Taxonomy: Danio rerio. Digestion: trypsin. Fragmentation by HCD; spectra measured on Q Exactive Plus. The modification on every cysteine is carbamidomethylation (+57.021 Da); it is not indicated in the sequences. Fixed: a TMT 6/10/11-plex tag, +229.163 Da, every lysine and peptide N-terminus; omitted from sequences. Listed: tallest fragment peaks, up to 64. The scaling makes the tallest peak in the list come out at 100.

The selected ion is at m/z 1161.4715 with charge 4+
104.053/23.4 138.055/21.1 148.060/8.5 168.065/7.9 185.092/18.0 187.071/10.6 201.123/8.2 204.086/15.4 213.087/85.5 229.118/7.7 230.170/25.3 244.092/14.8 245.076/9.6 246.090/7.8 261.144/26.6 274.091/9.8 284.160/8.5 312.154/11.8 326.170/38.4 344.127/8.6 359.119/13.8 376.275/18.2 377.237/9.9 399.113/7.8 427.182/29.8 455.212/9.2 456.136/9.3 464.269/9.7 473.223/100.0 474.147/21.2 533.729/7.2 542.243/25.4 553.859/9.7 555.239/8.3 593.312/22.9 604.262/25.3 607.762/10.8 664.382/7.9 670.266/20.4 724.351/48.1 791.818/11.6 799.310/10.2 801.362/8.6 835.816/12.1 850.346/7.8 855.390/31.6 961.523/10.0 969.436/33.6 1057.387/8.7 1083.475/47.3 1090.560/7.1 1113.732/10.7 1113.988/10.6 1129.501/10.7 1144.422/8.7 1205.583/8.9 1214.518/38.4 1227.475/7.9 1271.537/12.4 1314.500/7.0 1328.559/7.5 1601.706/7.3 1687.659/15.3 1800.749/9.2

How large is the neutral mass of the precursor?
Using (m/z − 1.00728) × 4, the mass is 4641.857 Da.

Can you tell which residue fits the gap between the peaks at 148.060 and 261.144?
Gap 113.084: leucine or isoleucine (L/I), residue mass 113.084.

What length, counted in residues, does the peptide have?
It has 37 residues.

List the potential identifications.
1. FSEMMNNMGGEDDLPDVDGADEEESPDS(ph)DDEKMPDLE - 95%

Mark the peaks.
148.060 is y1, 261.144 is y2, 473.223 is y4, 604.262 is y5, 961.523 is y6, 1090.560 is y7, 1205.583 is y8, 850.346 is y12^2, 377.237 is b1, 464.269 is b2, 593.312 is b3, 724.351 is b4, 855.390 is b5, 969.436 is b6, 1083.475 is b7, 1214.518 is b8, 1271.537 is b9, 1328.559 is b10, 1687.659 is b13, 1800.749 is b14, 455.212 is y4-H2O, 1601.706 is y12-H3PO4, 801.362 is y12-H3PO4^2, 185.092 is int SP, 187.071 is int GE, 201.123 is int DL-CO, 213.087 is int PD, 229.118 is int DL, 244.092 is int GGE, 245.076 is int ED, 246.090 is int MN, 312.154 is int PDV, 326.170 is int DLP, 344.127 is int MPD, 359.119 is int GGED, 427.182 is int PDVD, 555.239 is int PDVDGA, 104.053 is Imm-M, 230.170 is cleaved tag

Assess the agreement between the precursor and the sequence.
Theory gives m/z 1161.4690; the error is then +2.1 ppm.

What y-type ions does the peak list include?
y1, y2, y4, y5, y6, y7, y8 and y12.

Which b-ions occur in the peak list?
b1, b2, b3, b4, b5, b6, b7, b8, b9, b10, b13 and b14.